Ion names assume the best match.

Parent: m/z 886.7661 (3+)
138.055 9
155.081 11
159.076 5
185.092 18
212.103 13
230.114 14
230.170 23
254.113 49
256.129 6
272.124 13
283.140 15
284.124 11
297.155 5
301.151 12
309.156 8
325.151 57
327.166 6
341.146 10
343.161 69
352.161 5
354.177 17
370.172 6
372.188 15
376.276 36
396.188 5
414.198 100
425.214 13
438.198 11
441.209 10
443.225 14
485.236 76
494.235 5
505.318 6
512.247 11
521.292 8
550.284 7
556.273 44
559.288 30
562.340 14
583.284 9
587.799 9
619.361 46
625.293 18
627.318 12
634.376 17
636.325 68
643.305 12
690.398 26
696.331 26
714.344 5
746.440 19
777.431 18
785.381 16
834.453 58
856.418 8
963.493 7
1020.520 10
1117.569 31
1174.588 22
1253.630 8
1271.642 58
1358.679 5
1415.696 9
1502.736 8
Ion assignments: 376.276 y1, 505.318 y2, 562.340 y3, 619.361 y4, 690.398 y5, 777.431 y6, 834.453 y7, 963.493 y8, 1020.520 y9, 1117.569 y10, 559.288 y10++, 1174.588 y11, 587.799 y11++, 1271.642 y12, 636.325 y12++, 1358.679 y13, 1415.696 y14, 1502.736 y15, 185.092 b2, 272.124 b3, 343.161 b4, 414.198 b5, 485.236 b6, 556.273 b7, 643.305 b8, 714.344 b9, 785.381 b10, 856.418 b11, 550.284 y10-H2O++, 1253.630 y12-H2O, 627.318 y12-H2O++, 254.113 b3-H2O, 325.151 b4-H2O, 396.188 b5-H2O, 625.293 b8-H2O, 696.331 b9-H2O, 155.081 int. PG, 159.076 int. AS, 212.103 int. GPG, 230.114 int. ASA, 284.124 int. PGE, 301.151 int. ASAA, 309.156 int. PGPG, 341.146 int. GPGE, 438.198 int. PGPGE, 230.170 cleaved tag
Candidate: [+42.0106]-AASAAAASAAAASAASGSPGPGEGSAGGEK[+229.1629] - 99%
Mods: acetylation on the N-terminus and a TMT 6/10/11-plex tag on K30; Molecular formula: C105[13C]4H177N32[15N]O44; Precursor mass error: +1.2 ppm; Observed mass: 2657.276 Da; Order not shown by the fragments: A1-A2, A12-A15

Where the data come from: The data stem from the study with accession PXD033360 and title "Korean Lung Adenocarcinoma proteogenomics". This sample is of Homo sapiens origin. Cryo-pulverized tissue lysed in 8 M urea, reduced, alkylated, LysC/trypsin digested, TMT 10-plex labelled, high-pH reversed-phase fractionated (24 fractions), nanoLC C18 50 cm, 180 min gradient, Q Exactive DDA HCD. Experimental condition: material: lung tissue; clinical group: never-smoker lung adenocarcinoma without EGFR or ALK alteration; extract: tryptic peptides, high-pH reversed-phase fraction, global proteome; fraction: 10. Digestion was done with trypsin. For these measurements the instrument was Q Exactive and fragmentation was done by HCD.